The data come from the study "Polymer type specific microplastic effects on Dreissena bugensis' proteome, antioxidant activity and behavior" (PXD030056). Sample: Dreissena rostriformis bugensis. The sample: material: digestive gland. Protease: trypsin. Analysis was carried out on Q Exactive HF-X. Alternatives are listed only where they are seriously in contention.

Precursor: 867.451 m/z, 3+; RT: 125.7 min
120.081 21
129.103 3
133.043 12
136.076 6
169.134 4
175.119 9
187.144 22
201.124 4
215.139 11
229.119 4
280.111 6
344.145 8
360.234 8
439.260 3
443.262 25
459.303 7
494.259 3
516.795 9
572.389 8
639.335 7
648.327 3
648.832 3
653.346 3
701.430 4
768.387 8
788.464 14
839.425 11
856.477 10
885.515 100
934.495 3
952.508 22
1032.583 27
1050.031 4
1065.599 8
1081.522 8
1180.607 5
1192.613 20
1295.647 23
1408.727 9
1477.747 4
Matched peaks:
mz,ion
175.119,y1
360.234,y3
459.303,y4
572.389,y5
701.430,y6
788.464,y7
885.515,y8
443.262,y8²⁺
1032.583,y9
516.795,y9²⁺
1192.613,y10
653.346,y11²⁺
1050.031,y18²⁺
215.139,b2
768.387,b7
839.425,b8
952.508,b9
1065.599,b10
1295.647,b12
648.327,b12²⁺
1408.727,b13
934.495,b9-H2O
187.144,a2
201.124,int. LD-CO
229.119,int. LD
344.145,int. LDD
120.081,imm. F
133.043,imm. C(cam)
648.832,b12²⁺ 13C
Peptide call: TLTSVHEAILDDLC(cam)FPSEIVGKR [almost certain, 99%]
Molecular formula: C114H186N30O37S; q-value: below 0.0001; Source protein: 40S ribosomal protein S7 (DPMN_084510, A0A9D3YB52); Observed mass: 2599.331 Da; Order not fixed by the main ion series: T1-L2, T3-V5, H6-E7, G21-K22